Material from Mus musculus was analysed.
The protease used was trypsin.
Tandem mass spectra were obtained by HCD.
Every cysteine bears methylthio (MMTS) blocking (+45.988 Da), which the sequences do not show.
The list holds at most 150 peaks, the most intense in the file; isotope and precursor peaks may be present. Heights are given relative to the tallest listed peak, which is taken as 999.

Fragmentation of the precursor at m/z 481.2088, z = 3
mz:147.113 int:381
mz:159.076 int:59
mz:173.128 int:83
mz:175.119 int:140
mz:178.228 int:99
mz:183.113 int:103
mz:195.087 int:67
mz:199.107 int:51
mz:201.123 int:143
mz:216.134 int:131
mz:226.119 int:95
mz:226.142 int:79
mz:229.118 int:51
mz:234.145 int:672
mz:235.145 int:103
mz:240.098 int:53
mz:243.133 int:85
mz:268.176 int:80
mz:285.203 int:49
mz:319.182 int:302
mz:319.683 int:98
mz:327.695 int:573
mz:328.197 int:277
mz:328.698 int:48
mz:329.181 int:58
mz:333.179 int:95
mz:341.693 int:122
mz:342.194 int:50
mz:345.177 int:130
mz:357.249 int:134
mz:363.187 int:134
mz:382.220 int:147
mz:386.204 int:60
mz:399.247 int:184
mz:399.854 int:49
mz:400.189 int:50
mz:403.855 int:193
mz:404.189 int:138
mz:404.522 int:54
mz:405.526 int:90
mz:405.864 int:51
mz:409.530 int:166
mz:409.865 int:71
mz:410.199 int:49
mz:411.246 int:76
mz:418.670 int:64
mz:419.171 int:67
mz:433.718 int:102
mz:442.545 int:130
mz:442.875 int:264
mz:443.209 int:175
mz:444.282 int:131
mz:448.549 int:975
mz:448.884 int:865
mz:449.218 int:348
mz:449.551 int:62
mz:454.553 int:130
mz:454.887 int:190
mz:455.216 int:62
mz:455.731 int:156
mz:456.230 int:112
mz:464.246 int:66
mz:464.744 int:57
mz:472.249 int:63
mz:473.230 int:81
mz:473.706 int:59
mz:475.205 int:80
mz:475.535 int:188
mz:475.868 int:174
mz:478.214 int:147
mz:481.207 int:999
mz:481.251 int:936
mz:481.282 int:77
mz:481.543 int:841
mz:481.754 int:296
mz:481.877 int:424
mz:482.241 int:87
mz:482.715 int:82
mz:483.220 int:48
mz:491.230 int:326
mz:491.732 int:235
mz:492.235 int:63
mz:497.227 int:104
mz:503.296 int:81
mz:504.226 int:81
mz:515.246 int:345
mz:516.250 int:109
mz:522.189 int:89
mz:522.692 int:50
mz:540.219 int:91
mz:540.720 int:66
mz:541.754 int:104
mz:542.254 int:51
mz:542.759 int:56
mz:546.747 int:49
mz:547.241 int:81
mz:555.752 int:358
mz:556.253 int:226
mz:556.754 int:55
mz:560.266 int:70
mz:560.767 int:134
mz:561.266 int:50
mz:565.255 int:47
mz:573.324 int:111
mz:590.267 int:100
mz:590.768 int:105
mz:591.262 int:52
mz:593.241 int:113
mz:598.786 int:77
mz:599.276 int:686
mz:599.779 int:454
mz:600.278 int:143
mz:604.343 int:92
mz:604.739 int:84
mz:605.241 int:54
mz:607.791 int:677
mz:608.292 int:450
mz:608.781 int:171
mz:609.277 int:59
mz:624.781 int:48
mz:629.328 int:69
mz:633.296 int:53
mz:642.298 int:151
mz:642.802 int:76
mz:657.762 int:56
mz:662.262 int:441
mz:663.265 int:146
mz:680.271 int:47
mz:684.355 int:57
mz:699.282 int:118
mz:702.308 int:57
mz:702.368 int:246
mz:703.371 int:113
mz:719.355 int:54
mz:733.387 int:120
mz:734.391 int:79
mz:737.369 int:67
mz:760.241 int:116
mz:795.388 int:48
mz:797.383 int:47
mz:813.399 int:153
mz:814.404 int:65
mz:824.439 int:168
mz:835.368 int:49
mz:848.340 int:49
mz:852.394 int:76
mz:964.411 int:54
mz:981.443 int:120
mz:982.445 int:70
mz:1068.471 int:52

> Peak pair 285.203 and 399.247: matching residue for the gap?
Difference 114.044, in line with asparagine (N) (residue mass 114.043).

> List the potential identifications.
KRNPWS[Phospho]DDESK
Posterior probability: 99%

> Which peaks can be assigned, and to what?
p^3 481.207, p-H3PO4^3 448.549, p-H3PO4^3 iso1 448.884, p^3 iso1 481.543, y2 234.145, y6-H3PO4 662.262, p^3 iso2 481.877, y1 147.113, b9-H3PO4^2 555.752, p-H3PO4^3 iso2 449.218, b8-H3PO4^2 491.230, b8-H3PO4^2 iso1 491.732, b9-H3PO4^2 iso1 556.253, p-NH3^3 475.535, b3 399.247, p-NH3^3 iso1 475.868, y4 478.214, b3-NH3 382.220, y6-H3PO4 iso1 663.265, y3 363.187, y2-H2O 216.134, y3-H2O 345.177, b5^2 341.693, y6 760.241, y5 593.241, y2 iso1 235.145, b7-H3PO4^2 433.718, b5-NH3^2 333.179, b8^2 540.219, y8^2 522.189, b9^2 604.739, p-H2O^3 475.205, b2-NH3 268.176, b8^2 iso1 540.720, b8-H3PO4^2 iso2 492.235, p-H3PO4^3 iso3 449.551, b9-H3PO4^2 iso2 556.754, b7 964.411, b9^2 iso1 605.241, y8^2 iso1 522.692, b5^2 iso1 342.194, y7-H3PO4 848.340, b2 285.203

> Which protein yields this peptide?
DNA topoisomerase 2-beta (Top2b, Q64511), residues 1319 to 1329.

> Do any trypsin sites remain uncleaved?
missed=2; after K1 and R2.